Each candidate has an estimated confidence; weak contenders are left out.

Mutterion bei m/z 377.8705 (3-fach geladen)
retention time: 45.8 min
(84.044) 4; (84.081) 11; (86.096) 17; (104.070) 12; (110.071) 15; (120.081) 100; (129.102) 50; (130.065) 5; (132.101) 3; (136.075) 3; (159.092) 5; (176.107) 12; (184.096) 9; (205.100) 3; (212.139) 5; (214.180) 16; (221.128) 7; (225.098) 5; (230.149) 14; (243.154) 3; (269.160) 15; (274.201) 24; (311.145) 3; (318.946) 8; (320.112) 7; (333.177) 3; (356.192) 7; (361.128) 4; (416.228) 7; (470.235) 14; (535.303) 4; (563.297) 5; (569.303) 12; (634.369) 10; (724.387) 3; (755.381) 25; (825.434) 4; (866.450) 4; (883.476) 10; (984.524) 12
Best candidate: FTKWVNSHL (confidence 99%)
Formula: C54H78N14O13
Calculated mass: 1130.5873 Da
Explained intensity: 62%
Neutral mass: 1130.590 Da
Assignments: 120.081 [immonium F]; 755.381 [y6]; 86.096 [immonium L/I]; 110.071 [immonium H]; 269.160 [y2]; 230.149 [TK internal]; 470.235 [y4]; 984.524 [y8]; 569.303 [y5]; 84.081 [immonium K-NH3]; 883.476 [y7]; 356.192 [y3]; 221.128 [a2]; 416.228 [TKW internal]; 159.092 [immonium W]; 563.297 [b4]; 225.098 [SH internal]; 212.139 [TK-H2O internal]; 535.303 [a4]; 866.450 [y7-NH3]; 132.101 [y1]

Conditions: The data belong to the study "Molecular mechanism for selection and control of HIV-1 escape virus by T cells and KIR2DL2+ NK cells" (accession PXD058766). Organisms in this study: Homo sapiens and Human immunodeficiency virus 1. The peptides under study were measured in the absence of a protease digestion step. Recorded on Q Exactive HF.